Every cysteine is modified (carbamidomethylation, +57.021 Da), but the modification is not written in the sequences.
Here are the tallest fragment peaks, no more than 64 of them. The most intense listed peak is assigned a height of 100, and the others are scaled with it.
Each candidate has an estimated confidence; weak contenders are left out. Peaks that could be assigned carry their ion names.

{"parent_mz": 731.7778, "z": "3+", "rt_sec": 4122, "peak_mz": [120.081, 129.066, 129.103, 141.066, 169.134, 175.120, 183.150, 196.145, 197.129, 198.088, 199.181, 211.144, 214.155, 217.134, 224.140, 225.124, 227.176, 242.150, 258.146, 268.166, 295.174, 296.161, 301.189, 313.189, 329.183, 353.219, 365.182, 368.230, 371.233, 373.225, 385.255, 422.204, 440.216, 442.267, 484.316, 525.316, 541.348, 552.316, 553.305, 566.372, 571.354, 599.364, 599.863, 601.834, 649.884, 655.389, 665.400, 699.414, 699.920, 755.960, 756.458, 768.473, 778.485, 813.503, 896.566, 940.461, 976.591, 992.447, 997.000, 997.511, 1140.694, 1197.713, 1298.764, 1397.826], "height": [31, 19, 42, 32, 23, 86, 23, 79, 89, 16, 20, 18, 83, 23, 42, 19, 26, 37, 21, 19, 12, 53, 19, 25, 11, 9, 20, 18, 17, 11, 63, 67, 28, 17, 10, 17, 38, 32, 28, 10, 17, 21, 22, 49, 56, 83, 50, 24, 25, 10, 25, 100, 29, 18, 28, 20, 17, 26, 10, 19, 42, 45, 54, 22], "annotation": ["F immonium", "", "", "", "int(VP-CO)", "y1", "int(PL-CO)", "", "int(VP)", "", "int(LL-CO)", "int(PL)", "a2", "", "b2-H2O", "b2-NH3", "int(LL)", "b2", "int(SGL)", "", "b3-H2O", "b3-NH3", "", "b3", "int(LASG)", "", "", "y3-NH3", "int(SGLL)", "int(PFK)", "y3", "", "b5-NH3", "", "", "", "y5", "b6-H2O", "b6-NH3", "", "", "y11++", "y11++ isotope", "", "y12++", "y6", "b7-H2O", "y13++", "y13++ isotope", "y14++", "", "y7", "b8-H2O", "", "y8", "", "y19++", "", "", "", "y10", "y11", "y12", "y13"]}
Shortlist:
* QLASGLLLVTGPFKINGVPLR	0.99
PTMs: none | Monoisotopic mass: 2192.3045 Da | Error: +3.2 ppm | Intensity explained: 72% | Cleavages seen: 13 of 20 | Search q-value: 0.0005 | Measured neutral mass: 2192.312 Da | Order not fixed by the main ion series: Q1-L2, S4-L7, P12-F13, G17-V18, P19-L20

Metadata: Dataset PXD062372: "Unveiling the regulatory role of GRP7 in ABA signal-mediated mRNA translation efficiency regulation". Sample organism: Arabidopsis thaliana. Experimental condition: material: seedlings, 3 days old; strain: Col-0; genotype: pACTIN2::FLAG-eL18y transgenic; extract: anti-FLAG immunoprecipitate; method: in-gel digest, nanoLC-MS/MS Q Exactive. Cleaved with trypsin. Fragmentation = HCD.